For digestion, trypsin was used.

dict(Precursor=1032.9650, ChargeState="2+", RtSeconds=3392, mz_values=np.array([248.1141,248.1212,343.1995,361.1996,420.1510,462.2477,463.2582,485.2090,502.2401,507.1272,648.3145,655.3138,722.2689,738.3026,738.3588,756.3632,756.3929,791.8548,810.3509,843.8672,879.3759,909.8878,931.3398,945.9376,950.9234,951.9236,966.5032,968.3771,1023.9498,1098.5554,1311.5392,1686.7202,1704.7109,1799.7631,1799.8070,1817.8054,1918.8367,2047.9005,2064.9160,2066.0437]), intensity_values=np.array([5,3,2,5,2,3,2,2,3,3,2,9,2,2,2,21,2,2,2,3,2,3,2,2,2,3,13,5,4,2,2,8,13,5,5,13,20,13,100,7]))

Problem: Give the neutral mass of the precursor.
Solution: M = (m/z − 1.00728) × 2 = 2063.915 Da.

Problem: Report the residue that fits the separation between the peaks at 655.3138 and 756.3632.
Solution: A residue mass of 101.0477, that of threonine (T), matches the observed gap of 101.0494.

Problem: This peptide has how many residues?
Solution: Length: 18 residues.

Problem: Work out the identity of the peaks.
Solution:
- y2, 248.12
- y3, 361.20
- y4, 462.25
- y6, 648.31
- y8, 968.38
- b4, 485.21
- b6, 655.31
- b7, 756.36
- b9, 966.50
- b15, 1704.71
- b16, 1817.81
- b17, 1918.84
- y3-H2O, 343.20
- b7-H2O, 738.36
- b15-H2O, 1686.72
- b16-H2O, 1799.81
- b17-H2O++, 950.92
- prec-H2O++, 1023.95
- prec, 2064.92
- int C[Carbamidomethyl]C[Carbamidomethyl]GE, 507.13

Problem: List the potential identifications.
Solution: AFEHGITPIMC[Carbamidomethyl]C[Carbamidomethyl]GETLTQ, almost certain, 99%

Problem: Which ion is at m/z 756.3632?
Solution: At m/z 756.3632 the ion is b7, which denotes the first 7 residues (AFEHGIT), charge 1+.